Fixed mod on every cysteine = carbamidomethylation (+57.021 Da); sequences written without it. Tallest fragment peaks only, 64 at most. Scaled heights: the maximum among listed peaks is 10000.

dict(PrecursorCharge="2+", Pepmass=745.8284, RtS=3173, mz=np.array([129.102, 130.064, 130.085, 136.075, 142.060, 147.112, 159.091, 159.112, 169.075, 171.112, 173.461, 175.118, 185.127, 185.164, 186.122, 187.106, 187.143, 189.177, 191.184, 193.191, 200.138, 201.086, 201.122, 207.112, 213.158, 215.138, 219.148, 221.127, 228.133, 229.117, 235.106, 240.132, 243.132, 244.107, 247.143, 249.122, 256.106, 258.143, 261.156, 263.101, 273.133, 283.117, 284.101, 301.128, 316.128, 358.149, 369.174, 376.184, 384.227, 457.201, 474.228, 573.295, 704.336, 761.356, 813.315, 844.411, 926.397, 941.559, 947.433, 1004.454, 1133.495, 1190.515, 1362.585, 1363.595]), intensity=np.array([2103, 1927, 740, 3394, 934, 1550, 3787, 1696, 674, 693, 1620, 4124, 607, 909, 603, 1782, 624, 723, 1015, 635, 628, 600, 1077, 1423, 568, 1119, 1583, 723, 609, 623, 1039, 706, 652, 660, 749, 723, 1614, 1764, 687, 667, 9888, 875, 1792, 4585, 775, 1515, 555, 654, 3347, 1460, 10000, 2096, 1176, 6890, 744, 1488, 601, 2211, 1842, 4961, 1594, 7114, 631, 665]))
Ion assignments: 159.09 = imm. W | 175.12 = y1 | 244.11 = internal WG | 273.13 = a2 | 283.12 = b2-H2O | 284.10 = b2-NH3 | 301.13 = b2 | 358.15 = b3 | 457.20 = y4-NH3 | 474.23 = y4 | 573.30 = y5 | 704.34 = y6 | 761.36 = y7 | 947.43 = y8 | 1004.45 = y9 | 1133.50 = y10 | 1190.52 = y11
Matches:
* NWGEGWGMVPSDR - 99%
Modifications: none
Intensity explained: 56%
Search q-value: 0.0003

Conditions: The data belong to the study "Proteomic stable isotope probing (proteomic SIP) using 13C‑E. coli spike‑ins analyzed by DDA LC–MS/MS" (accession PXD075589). Sample details: organism: mouse gut microbiome with Escherichia coli spike-in; material: feces peptides spiked with E. coli peptides; treatment: 13C-labeled E. coli peptide spike-in; dose: 50 atom% 13C. The peptides result from digestion with trypsin. Spectra were acquired by HCD fragmentation; the instrument was Orbitrap Fusion.